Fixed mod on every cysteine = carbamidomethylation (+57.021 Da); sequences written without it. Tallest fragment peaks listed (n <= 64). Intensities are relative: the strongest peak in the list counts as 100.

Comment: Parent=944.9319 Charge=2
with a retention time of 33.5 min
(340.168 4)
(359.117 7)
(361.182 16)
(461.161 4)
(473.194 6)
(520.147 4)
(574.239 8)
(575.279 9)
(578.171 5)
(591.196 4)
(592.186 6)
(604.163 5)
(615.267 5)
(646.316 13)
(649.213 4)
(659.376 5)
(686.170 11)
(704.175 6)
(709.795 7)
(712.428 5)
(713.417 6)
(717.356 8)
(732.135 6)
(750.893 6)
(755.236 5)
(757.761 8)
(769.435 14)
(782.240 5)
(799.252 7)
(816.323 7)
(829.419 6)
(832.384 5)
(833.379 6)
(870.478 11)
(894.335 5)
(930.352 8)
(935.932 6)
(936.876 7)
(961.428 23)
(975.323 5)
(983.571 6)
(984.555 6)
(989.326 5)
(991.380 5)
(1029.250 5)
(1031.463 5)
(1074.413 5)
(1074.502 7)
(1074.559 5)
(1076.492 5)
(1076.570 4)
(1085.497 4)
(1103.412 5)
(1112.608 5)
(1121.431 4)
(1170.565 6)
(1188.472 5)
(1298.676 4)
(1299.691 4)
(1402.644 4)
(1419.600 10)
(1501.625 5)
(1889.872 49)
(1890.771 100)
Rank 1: FY(+79.97)EAGEELTGPGAVAAAR
Probability correct: 90%
Mods: phosphorylation on Y2
Formula: C80H122N21O30P
Intensity explained: 11%
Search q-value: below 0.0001
Protein match: Probable fibrosin-1 (FBRS, Q9HAH7)
Organism: Homo sapiens
Residues whose order the peaks leave open: F1-E3, G5-E6, G10-V14, A15-R18
Peak identities:
520.147  b3
591.196  b4
769.435  y9
870.478  y10
935.932  prec-H2O++
983.571  y11
1112.608  y12
1298.676  y14
1299.691  y14 isotope
1501.625  b14

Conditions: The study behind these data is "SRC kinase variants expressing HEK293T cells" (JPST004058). The sample is from Homo sapiens. Conditions of this sample: strain: HEK293T; material: cell lysate; extract: TiO2 phosphopeptide enrichment. The digestion used trypsin.